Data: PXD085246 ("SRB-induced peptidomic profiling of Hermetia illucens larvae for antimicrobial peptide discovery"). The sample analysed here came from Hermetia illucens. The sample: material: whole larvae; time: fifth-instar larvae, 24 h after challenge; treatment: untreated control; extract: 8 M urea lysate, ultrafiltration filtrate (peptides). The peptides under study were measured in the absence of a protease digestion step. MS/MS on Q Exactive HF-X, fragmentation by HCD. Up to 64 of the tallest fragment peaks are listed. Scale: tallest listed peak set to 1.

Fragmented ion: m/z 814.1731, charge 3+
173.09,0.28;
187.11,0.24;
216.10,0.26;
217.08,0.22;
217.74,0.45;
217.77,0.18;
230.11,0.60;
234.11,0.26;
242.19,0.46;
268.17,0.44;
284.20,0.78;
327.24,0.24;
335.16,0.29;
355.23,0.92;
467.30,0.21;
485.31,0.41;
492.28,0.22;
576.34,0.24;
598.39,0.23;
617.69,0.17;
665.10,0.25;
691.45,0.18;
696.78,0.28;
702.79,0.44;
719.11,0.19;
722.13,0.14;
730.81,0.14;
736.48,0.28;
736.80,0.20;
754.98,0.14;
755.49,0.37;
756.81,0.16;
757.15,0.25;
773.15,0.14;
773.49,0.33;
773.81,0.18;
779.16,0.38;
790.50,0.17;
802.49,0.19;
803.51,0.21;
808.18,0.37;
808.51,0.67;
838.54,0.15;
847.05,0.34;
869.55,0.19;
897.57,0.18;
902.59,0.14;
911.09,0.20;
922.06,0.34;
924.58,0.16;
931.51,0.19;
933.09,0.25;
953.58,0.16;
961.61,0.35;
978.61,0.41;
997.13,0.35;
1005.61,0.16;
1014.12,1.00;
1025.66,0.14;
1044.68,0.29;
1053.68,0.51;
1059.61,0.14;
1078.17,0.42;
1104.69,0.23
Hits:
  ATLKAISIRLKSVKNIQKITQS (0.99)
Mods: none | Precursor mass error: +3.0 ppm | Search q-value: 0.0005 | Species: Hermetia illucens | Neutral mass: 2439.497 Da
Identified fragments: 173.09 [b2], 187.11 [int SV], 216.10 [y2-H2O], 217.08 [y2-NH3], 230.11 [int TQ], 234.11 [y2], 242.19 [int LK], 268.17 [b3-H2O], 335.16 [y3], 467.30 [b5-H2O], 485.31 [b5], 576.34 [y5], 598.39 [b6], 691.45 [b13^2], 719.11 [y19^3], 755.49 [b14^2], 756.81 [y20^3], 757.15 [y20^3 isotope], 790.50 [y21^3], 803.51 [b15-H2O^2], 808.18 [precursor-H2O^3], 808.51 [precursor-NH3^3], 869.55 [y15-H2O^2], 922.06 [y16^2], 924.58 [b17-NH3^2], 931.51 [y8], 933.09 [b17^2], 978.61 [y17^2], 997.13 [b18^2], 1005.61 [y18-NH3^2], 1014.12 [y18^2], 1044.68 [b19-H2O^2], 1053.68 [b19^2], 1059.61 [y9], 1078.17 [y19^2]